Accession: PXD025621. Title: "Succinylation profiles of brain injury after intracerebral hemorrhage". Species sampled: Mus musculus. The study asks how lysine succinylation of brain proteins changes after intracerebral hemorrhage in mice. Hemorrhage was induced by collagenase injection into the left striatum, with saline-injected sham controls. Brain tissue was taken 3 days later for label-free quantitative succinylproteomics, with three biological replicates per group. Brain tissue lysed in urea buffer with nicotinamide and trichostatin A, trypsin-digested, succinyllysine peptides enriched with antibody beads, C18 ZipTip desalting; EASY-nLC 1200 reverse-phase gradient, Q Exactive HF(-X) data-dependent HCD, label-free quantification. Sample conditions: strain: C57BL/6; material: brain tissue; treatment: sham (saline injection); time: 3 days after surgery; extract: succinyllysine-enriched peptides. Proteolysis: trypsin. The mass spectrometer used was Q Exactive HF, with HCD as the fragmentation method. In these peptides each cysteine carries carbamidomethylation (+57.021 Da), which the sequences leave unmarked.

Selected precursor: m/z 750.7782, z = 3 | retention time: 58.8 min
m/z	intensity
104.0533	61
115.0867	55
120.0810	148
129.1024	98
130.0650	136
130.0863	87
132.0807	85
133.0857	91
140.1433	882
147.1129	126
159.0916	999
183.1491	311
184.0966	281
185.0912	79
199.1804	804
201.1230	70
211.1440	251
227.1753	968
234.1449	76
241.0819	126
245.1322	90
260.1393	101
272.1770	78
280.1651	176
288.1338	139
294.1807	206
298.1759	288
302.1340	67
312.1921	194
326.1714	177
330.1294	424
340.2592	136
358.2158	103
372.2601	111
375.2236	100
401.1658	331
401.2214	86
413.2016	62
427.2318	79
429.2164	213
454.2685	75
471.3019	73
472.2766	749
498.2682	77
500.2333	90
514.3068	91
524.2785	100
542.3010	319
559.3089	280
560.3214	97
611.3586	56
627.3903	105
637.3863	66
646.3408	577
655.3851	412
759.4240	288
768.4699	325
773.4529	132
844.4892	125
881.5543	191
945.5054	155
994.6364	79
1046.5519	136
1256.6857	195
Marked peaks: 147.1129 (y1 +K), 375.2236 (y2 +K[Succinyl]), 472.2766 (y3 +P), 559.3089 (y4 +S), 646.3408 (y5 +S), 759.4240 (y6 +L), 945.5054 (y7 +W), 1046.5519 (y8 +T), 1256.6857 (y10 +PL), 227.1753 (b2 +II), 340.2592 (b3 +L), 768.4699 (b7), 881.5543 (b8 +L), 994.6364 (b9 +L), 129.1024 (y1-H2O), 130.0863 (y1-NH3), 454.2685 (y3-H2O), 199.1804 (a2), 183.1491 (internal-LP-CO), 185.0912 (internal-PS), 201.1230 (internal-SL), 211.1440 (internal-LP), 245.1322 (internal-LM), 260.1393 (internal-TW-CO), 280.1651 (internal-LPS-H2O), 288.1338 (internal-TW), 294.1807 (internal-PLT-H2O), 298.1759 (internal-LPS), 312.1921 (internal-PLT), 326.1714 (internal-PK[Succinyl]), 358.2158 (internal-LML), 401.2214 (internal-LTW), 413.2016 (internal-SPK[Succinyl]), 429.2164 (internal-PSLM), 471.3019 (internal-LMLL), 498.2682 (internal-PLTW), 500.2333 (internal-SSPK[Succinyl]), 542.3010 (internal-PSLML), 611.3586 (internal-PLTWL), 655.3851 (internal-PSLMLL), 104.0533 (imm. M), 159.0916 (imm. W)
Rank 1: IILPSLMLLPLTWLSSPK[Succinyl]K
ID confidence: 0.98
PTMs: succinylation on K18 | Molecular formula: C108H180N22O27S | Share of listed intensity explained: 73% | Cleavages seen: 13 of 18 | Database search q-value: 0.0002